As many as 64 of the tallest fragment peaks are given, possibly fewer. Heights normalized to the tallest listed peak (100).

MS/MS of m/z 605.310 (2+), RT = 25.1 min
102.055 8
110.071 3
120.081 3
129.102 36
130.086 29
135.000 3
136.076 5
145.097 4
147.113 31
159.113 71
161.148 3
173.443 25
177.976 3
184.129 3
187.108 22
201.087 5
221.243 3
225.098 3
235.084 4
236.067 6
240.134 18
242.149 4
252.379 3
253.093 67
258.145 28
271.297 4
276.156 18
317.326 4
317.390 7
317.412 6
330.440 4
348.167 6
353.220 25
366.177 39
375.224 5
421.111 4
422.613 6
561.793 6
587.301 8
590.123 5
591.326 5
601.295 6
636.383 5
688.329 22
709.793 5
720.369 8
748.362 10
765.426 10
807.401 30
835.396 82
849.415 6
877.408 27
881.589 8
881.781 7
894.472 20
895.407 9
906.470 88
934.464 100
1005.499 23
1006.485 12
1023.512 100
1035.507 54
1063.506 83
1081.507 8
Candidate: SVEERSFVEK
Conf.: firm
Matched intensity: 70%
Observed mass: 1208.605 Da
Residues the ladder does not order: none
Annotation:
- 147.113: y1 +K
- 276.156: y2 +E
- 375.224: y3 +V
- 765.426: y6 +RSF
- 894.472: y7 +E
- 1023.512: y8 +E
- 561.793: y9++ +V
- 187.108: b2 +SV
- 601.295: b5 +EER
- 688.329: b6 +S
- 835.396: b7 +F
- 934.464: b8 +V
- 1063.506: b9 +E
- 129.102: y1-H2O
- 130.086: y1-NH3
- 258.145: y2-H2O
- 1005.499: y8-H2O
- 1006.485: y8-NH3
- 159.113: a2
- 807.401: a7
- 906.470: a8
- 1035.507: a9
- 102.055: immonium E
- 120.081: immonium F

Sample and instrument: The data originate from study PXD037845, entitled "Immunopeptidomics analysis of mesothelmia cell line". Species: Homo sapiens. The peptides under study were measured in the absence of a protease digestion step. Spectra were acquired on Orbitrap Fusion.